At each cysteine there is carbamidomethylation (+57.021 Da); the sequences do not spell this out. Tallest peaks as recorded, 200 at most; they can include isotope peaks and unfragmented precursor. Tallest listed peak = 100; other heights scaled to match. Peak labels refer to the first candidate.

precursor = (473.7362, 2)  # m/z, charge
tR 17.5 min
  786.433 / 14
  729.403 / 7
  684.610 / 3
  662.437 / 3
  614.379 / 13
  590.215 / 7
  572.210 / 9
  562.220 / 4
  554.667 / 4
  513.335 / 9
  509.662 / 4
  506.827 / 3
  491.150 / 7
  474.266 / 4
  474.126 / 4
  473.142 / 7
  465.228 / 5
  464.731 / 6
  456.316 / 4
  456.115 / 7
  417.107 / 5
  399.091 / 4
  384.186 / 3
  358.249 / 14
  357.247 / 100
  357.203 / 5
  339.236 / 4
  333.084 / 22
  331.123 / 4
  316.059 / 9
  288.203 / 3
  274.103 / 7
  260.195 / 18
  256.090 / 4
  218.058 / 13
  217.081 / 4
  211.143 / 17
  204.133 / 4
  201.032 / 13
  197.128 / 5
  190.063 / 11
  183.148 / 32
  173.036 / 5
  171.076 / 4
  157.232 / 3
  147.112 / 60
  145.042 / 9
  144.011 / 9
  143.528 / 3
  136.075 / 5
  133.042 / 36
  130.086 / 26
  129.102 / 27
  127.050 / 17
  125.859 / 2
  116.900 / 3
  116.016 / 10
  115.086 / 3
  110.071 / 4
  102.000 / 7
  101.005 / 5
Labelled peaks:
- y1-H2O, 129.10
- y1-NH3, 130.09
- a1, 133.04
- y1, 147.11
- internal PL-CO, 183.15
- a2, 190.06
- internal VP, 197.13
- internal PL, 211.14
- internal DT, 217.08
- b2, 218.06
- internal GDT-H2O, 256.09
- y2, 260.20
- internal GDT, 274.10
- internal GDTG, 331.12
- b3, 333.08
- y3-H2O, 339.24
- y3, 357.25
- y3 isotope, 358.25
- y4, 456.32
- prec-H2O^2+, 464.73
- b5, 491.15
- y5, 513.34
- b6-H2O, 572.21
- b6, 590.22
- y6, 614.38
- y7, 729.40
- y8, 786.43
Peptide candidates:
#1 CGDTGVPLK - 99%
Modified residues: only the fixed ones
Formula: C39H67N11O14S
Precursor mass error: -1.2 ppm
Matched intensity: 72%
Bond coverage: 8 of 8
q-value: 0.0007
Protein match: Ribosomal 60S subunit protein L34A (DASC09_002310, A0AAV5QE37)
Precursor neutral mass: 945.458 Da
Order taken from the database: none

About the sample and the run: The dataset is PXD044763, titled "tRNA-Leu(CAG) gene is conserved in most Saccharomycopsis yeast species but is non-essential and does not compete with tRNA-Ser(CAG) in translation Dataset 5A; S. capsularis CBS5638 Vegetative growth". Taxon: Saccharomycopsis capsularis. The protein sample was treated with trypsin for digestion. MS2 spectra: HCD, acquired on Q Exactive.